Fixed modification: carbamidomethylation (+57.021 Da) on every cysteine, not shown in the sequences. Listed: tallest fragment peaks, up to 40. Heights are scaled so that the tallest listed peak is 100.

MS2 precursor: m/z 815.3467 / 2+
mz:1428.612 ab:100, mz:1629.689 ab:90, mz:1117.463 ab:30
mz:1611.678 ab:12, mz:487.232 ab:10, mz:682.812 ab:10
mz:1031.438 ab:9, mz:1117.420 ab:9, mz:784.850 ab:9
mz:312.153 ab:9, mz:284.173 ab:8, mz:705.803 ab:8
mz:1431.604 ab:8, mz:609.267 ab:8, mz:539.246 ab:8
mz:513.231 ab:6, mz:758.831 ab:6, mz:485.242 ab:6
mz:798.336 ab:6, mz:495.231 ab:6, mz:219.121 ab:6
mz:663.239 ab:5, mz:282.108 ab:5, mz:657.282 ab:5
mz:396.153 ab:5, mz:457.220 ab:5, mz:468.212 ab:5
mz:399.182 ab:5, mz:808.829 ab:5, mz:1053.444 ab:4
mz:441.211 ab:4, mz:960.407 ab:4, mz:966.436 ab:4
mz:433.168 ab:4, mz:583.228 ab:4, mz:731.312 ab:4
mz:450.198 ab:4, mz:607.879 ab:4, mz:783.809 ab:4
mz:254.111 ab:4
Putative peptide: NSPDVSAYM(+15.99)YSDHK (confidence 60%); alternatively other (confidence 40%)
Neutral mass: 1628.679 Da
What each peak is:
y12: 1428.612
precursor: 1629.689
y9: 1117.463
internal PDV: 312.153
y2: 284.173
y12-H2O++: 705.803
b5: 513.231
b3-NH3: 282.108
y11-H2O++: 657.282
b4-H2O: 396.153
y4-H2O: 468.212
y8-CH4SO: 966.436
b6-NH3: 583.228

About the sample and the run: Species of origin: Caulobacter vibrioides NA1000. Conditions of this sample: strain: NA1000; material: whole cells. Peptides were generated by digestion with trypsin. Which instrument? timsTOF Pro.